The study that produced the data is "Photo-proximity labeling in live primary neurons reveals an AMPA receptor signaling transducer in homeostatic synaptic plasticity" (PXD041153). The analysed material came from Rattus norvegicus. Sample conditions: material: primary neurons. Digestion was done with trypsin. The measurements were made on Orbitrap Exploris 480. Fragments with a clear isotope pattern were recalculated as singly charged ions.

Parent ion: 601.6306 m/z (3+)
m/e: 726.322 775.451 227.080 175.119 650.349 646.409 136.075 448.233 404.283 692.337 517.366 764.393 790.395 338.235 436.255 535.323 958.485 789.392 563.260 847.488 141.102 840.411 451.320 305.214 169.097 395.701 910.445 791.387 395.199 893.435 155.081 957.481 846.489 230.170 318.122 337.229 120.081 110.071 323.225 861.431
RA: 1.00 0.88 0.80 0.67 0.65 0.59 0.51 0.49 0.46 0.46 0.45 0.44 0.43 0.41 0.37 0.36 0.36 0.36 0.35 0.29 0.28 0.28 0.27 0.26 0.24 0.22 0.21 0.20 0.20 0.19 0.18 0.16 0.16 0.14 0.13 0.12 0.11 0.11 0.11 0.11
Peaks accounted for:
175.12	y1
448.23	y3
563.26	y4
726.32	y5
910.45	y7
436.26	b1
535.32	b2
650.35	b3
764.39	b4
893.44	b5
318.12	y2-17
136.08	Y immonium
305.21	intact tag
Top candidate: [+304.2071]-MVDNEAIYDIC[+57.0215]R (confidence 99%)
Mods: a TMTpro tag on the N-terminus and carbamidomethylation on C11; Chemical formula: C70[13C]7H124N18[15N]2O25S2; Backbone bonds with an ion: 9 of 11; Stretches of unproven order: A6-I7, I10-C11